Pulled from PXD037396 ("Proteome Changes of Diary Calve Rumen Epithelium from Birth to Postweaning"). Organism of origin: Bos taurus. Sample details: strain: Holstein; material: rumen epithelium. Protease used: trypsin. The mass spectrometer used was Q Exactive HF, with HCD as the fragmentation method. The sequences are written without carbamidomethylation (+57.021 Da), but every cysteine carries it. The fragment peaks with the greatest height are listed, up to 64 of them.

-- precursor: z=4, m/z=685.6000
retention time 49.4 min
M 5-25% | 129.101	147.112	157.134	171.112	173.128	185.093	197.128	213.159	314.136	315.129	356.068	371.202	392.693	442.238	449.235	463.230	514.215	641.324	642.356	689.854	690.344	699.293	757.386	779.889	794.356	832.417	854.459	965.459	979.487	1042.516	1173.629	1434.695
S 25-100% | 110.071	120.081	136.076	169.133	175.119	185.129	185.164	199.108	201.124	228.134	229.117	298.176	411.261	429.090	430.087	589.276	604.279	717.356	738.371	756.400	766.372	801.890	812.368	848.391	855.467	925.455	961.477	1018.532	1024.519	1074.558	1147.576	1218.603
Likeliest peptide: IGCHGSSLLVLAPSEAEYVNSLASHK
Reliability: confident
PTMs: only the fixed ones; Matched intensity: 41%; Bond coverage: 17 of 25; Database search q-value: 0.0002; From protein: ATP-dependent RNA helicase (DDX31, A0AAA9RRF7); Residues: 524-549; Organism: Bos taurus; Order not shown by the fragments: I1-G2, C3-S7, S14-E15, S21-L22, S24-H25
Annotated peaks: 147.112 -> y1, 371.202 -> y3, 442.238 -> y4, 642.356 -> y6, 756.400 -> y7, 855.467 -> y8, 1018.532 -> y9, 1147.576 -> y10, 1218.603 -> y11, 1434.695 -> y13, 766.372 -> y14++, 801.890 -> y15++, 171.112 -> b2, 699.293 -> b7, 812.368 -> b8, 925.455 -> b9, 463.230 -> b9++, 1024.519 -> b10, 129.101 -> y1-H2O, 794.356 -> b8-H2O, 314.136 -> int PSE, 514.215 -> int PSEAE, 110.071 -> Imm-H, 136.076 -> Imm-Y
Looks chimeric with: TPVLLMLGQEDR, charge 2, m/z 686.37; its peaks: 175.119 -> y1, 199.108 -> b2, 298.176 -> b3, 411.261 -> b4, 717.356 -> y6, 848.391 -> y7, 961.477 -> y8, 1074.558 -> y9, 1173.629 -> y10